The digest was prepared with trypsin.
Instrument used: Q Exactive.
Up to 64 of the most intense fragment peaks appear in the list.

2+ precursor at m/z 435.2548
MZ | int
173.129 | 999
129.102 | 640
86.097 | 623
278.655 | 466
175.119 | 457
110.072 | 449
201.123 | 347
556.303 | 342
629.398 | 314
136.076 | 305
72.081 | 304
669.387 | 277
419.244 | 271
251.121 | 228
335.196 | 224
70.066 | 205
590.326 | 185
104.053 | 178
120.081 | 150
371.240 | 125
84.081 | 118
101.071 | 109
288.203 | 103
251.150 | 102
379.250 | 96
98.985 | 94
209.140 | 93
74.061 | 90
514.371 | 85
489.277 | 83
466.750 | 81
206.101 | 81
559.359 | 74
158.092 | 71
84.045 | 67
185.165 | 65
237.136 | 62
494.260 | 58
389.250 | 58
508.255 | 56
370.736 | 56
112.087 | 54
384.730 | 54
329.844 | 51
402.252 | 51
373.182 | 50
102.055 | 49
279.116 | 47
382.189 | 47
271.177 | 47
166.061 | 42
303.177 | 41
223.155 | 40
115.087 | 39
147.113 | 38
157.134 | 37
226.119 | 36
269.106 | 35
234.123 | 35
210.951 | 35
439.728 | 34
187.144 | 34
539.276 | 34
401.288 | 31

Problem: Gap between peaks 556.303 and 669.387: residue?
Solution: The two peaks differ by 113.084; this matches leucine or isoleucine (L/I), residue mass 113.084.

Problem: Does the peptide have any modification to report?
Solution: The answer is no.

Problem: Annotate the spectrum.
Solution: imm. V 72.081 | a1 74.061 | imm. L/I 86.097 | imm. M 104.053 | imm. H 110.072 | imm. R-NH3 112.087 | y1-NH3 158.092 | a2 173.129 | y1 175.119 | b2 201.123 | int. LH-CO 223.155 | int. LH 251.150 | int. HM 269.106 | y2-NH3 271.177 | y4++ 278.655 | y2 288.203 | y5++ 335.196 | int. LHM 382.189 | y6++ 384.730 | y3 419.244 | y4-NH3 539.276 | y4 556.303 | y5 669.387

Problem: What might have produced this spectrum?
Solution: TVLHMLR (99%)

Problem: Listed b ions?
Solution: b2.